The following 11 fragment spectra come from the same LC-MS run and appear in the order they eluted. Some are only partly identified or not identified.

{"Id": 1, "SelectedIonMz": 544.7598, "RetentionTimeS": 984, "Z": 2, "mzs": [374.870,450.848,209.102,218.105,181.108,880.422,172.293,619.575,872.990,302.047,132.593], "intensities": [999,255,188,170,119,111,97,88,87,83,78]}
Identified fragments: y8 = 880.422, b2 = 209.102, a2 = 181.108
Possible sequences:
* AHFSAPSSER [weak]
Precursor neutral mass: 1087.505 Da

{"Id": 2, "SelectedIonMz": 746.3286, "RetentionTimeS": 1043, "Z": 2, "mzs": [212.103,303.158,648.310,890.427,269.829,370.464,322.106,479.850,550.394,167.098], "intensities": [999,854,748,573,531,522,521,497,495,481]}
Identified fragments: y6 = 648.310, y8 = 890.427, b2 = 212.103
Possible sequences:
* PNEM(ox)NEISNANSR [moderate]
Precursor neutral mass: 1490.643 Da

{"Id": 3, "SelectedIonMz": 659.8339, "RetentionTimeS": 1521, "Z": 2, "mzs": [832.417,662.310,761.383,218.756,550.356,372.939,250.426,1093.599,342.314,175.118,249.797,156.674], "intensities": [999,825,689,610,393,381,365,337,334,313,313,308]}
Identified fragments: y1 = 175.118, y6 = 662.310, y7 = 761.383, y8 = 832.417
Possible sequences:
* SSVNVAVSPTSDR [strong]
Calculated mass: 1317.6525 Da
From protein: Aconitate hydratase, mitochondrial (acoA, Q4WLN1)
Organism: Aspergillus fumigatus
Precursor neutral mass: 1317.653 Da

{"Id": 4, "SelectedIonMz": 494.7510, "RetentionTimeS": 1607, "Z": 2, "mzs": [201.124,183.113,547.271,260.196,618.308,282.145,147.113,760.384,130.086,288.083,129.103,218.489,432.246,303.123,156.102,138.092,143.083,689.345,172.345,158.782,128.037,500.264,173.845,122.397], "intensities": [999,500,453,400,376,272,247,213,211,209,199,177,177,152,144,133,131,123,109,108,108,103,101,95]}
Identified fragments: y1 = 147.113, y2 = 260.196, y4 = 432.246, y5 = 547.271, y6 = 618.308, y7 = 689.345, y8 = 760.384, y1-18 = 129.103, y1-17 = 130.086, b3-18 = 282.145, a2 = 201.124, internal-AA = 143.083, internal-N(deam)GD = 288.083
Possible sequences:
* EVAAAN(deam)GDIK [very strong]
Calculated mass: 987.4873 Da
From protein: PhoD-like phosphatase domain-containing protein (KXV57_005899, A0A8H4HTV8)
Organism: Aspergillus fumigatus
Precursor neutral mass: 987.487 Da

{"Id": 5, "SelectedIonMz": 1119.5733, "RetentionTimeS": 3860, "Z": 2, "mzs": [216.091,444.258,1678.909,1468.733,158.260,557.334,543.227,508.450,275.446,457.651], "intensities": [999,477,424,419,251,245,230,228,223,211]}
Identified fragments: y4 = 444.258, y5 = 557.334, y14 = 1468.733, y16 = 1678.909
Possible sequences:
* GSASGSLPIPNEAGNTVEIPATR [weak]
Precursor neutral mass: 2237.132 Da

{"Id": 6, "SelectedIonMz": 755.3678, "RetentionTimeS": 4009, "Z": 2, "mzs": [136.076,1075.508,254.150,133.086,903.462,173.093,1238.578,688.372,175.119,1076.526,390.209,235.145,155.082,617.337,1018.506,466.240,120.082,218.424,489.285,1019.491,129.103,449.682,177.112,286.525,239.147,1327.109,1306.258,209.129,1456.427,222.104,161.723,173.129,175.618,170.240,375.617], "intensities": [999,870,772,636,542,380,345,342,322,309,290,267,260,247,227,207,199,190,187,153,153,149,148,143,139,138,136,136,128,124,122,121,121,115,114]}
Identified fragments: y1 = 175.119, y3 = 390.209, y5 = 617.337, y6 = 688.372, y8 = 903.462, y9 = 1018.506, y10 = 1075.508, y11 = 1238.578, b2 = 173.093, b2-18 = 155.082, b3-18 = 254.150, immonium Y = 136.076
Possible sequences:
* ATVYGN(deam)SQANINTR [very strong]
Calculated mass: 1508.7219 Da
From protein: Cyanovirin-N domain-containing protein (KXV57_002299, A0A9P8NBC2)
Organism: Aspergillus fumigatus
Precursor neutral mass: 1508.721 Da

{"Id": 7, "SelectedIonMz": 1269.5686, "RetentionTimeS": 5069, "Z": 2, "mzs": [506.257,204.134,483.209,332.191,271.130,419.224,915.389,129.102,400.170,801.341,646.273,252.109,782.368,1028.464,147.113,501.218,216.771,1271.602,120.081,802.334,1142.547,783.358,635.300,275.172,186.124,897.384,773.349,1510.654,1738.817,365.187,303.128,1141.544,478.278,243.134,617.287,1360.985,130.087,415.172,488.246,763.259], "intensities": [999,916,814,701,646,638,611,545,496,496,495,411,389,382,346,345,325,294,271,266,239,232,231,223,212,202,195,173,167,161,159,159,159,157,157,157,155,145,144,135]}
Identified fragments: y1 = 147.113, y2 = 204.134, y3 = 275.172, y4 = 332.191, y5 = 419.224, y6 = 506.257, y7 = 635.300, y8 = 782.368, y9 = 897.384, y15 = 1510.654, b2 = 271.130, b3 = 400.170, b4 = 501.218, b6 = 801.341, b7 = 915.389, b8 = 1028.464, b9 = 1141.544, y1-18 = 129.102, y1-17 = 130.087, y2-18 = 186.124, y6-18 = 488.246, y7-18 = 617.287, b4-18 = 483.209, b5-18 = 646.273, a2 = 243.134, a6 = 773.349, internal-HN = 252.109, internal-SSGA = 303.128, internal-YHN = 415.172, internal-HNLL = 478.278, immonium F = 120.081
Possible sequences:
* (fo)-EIETYHNLLEGGQEDFESSGAGK [strong]
Calculated mass: 2537.1194 Da
From protein: Keratin, type I cytoskeletal 9 (KRT9, P35527)
Organism: Homo sapiens
Precursor neutral mass: 2537.123 Da

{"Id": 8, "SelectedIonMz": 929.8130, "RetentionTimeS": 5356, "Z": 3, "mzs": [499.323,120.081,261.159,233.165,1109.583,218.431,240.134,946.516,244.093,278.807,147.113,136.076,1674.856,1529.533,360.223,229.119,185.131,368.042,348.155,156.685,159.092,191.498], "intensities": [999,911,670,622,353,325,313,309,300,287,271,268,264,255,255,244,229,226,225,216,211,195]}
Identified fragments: y1 = 147.113, y5 = 499.323, y10 = 946.516, y11 = 1109.583, b2 = 261.159, b3 = 360.223, a2 = 233.165, internal-LD = 229.119, internal-PAA = 240.134, internal-DQ = 244.093, internal-AFE = 348.155, immonium F = 120.081, immonium Y = 136.076, immonium W = 159.092
Possible sequences:
* FIVWTSAAFEALDQVYGSTTTPAALK [weak]
Precursor neutral mass: 2786.417 Da

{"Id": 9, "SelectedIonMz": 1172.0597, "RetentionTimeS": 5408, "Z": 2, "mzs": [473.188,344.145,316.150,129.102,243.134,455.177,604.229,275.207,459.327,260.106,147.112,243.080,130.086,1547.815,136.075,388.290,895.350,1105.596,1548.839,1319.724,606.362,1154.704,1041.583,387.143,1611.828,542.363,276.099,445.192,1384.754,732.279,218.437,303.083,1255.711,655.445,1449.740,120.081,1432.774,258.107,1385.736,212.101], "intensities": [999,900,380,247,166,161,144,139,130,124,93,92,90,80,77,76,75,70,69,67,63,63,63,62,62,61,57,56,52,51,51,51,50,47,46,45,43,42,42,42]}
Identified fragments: y1 = 147.112, y2 = 275.207, y3 = 388.290, y4 = 459.327, y5 = 606.362, y9 = 1105.596, y11 = 1319.724, y13 = 1611.828, b3 = 344.145, b4 = 473.188, b5 = 604.229, b6 = 732.279, b7 = 895.350, y1-18 = 129.102, y1-17 = 130.086, y5-64 = 542.363, y6-64 = 655.445, b4-18 = 455.177, a3 = 316.150, a4 = 445.192, internal-LE = 243.134, internal-QE = 258.107, internal-MQ = 260.106, immonium Y = 136.075
Possible sequences:
* (fo)-SDLEMQYETLQEELM(ox)ALKK [strong]
Calculated mass: 2342.1022 Da
From protein: Keratin, type I cytoskeletal 9 (KRT9, P35527)
Organism: Homo sapiens
Precursor neutral mass: 2342.105 Da

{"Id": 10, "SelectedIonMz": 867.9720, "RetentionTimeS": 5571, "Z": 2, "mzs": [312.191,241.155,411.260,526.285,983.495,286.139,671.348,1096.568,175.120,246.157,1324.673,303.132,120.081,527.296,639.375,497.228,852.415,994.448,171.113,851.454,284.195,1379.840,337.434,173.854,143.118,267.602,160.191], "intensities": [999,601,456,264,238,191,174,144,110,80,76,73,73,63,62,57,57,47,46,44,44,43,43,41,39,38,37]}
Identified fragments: y1 = 175.120, y2 = 246.157, y6 = 671.348, y9 = 983.495, y10 = 1096.568, y12 = 1324.673, b2 = 241.155, b3 = 312.191, b4 = 411.260, b5 = 526.285, b6 = 639.375, y8-17 = 852.415, a3 = 284.195, internal-AV-28 = 143.118, internal-AV = 171.113, internal-AVD = 286.139
Possible sequences:
* (fo)-VLAVDLLNPTPQAEAR [strong]
Calculated mass: 1733.9312 Da
From protein: 40S ribosomal protein S27 (KXV57_009208, A0A9P8NF08)
Organism: Aspergillus fumigatus
Precursor neutral mass: 1733.929 Da

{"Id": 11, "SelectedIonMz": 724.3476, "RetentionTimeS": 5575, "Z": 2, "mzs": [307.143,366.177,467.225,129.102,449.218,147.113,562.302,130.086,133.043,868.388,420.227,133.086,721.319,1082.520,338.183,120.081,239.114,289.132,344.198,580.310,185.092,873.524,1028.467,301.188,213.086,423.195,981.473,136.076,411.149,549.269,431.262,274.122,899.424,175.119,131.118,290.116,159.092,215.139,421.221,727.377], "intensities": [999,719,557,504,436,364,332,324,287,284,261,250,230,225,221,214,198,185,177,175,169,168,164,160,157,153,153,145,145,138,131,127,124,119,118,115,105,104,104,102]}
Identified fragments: y1 = 147.113, y2 = 307.143, y3 = 420.227, y4 = 549.269, y6 = 721.319, y7 = 868.388, y8 = 981.473, y9 = 1082.520, b3 = 366.177, b4 = 467.225, b5 = 580.310, b6 = 727.377, b8 = 899.424, b9 = 1028.467, y1-18 = 129.102, y1-17 = 130.086, y2-18 = 289.132, y2-17 = 290.116, b4-18 = 449.218, b5-18 = 562.302, a3 = 338.183, internal-TL = 215.139, internal-HT = 239.114, internal-LC(cam) = 274.122, immonium F = 120.081, immonium C(cam) = 133.043
Possible sequences:
* (fo)-SLHTLFGDELC(cam)K [strong]
Calculated mass: 1446.6813 Da
From protein: Albumin (ALB, P02769)
Organism: Bos taurus
Precursor neutral mass: 1446.681 Da

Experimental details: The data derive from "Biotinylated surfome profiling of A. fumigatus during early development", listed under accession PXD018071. The sample material stems from Aspergillus fumigatus CEA10. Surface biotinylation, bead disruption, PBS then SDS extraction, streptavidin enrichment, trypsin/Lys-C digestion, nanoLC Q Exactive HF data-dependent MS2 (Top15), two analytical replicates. Recorded for this sample: strain: CEA10; extract: SDS buffer extract. Proteins were digested with trypsin. The mass spectrometer was Q Exactive HF.